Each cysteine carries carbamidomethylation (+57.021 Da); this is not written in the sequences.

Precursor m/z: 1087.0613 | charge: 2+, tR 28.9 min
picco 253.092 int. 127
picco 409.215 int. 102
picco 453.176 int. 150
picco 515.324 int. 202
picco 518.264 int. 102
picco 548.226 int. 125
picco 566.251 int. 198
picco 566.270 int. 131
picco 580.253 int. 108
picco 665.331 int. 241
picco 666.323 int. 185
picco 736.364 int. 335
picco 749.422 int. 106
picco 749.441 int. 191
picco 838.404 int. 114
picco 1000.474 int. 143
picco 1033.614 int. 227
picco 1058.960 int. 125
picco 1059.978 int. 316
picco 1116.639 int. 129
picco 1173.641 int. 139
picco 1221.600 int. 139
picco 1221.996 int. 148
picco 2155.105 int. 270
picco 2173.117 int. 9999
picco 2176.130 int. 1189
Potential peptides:
#1 HDAEIVATYGPAAQPHAVAVR (90%)
PTMs: none | Elemental formula: C96H149N29O29 | Calculated mass: 2172.1076 Da | Intensity explained: 78% | Source protein: GT1 family glyscosyl transferase (CCNA_01055, A0A0H3C5D1) | Residues: 123-143 | Organism: Caulobacter vibrioides | Neutral mass: 2172.108 Da
Annotation:
y5: 515.324
y7: 749.441
y11: 1116.639
y12: 1173.641
b2: 253.092
b4: 453.176
b5: 566.251
b6: 665.331
b7: 736.364
b9: 1000.474
precursor: 2173.117

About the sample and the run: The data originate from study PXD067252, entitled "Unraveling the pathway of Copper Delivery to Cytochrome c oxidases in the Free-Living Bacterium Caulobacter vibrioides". Material from Caulobacter vibrioides NA1000 was analysed. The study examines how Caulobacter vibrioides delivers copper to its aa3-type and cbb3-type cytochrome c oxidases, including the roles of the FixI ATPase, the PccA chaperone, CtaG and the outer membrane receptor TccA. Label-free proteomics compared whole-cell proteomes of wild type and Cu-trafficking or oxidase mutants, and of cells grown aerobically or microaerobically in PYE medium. Sample details: strain: NA1000; material: whole cells. Digestion protease: trypsin. The spectra were recorded on timsTOF Pro.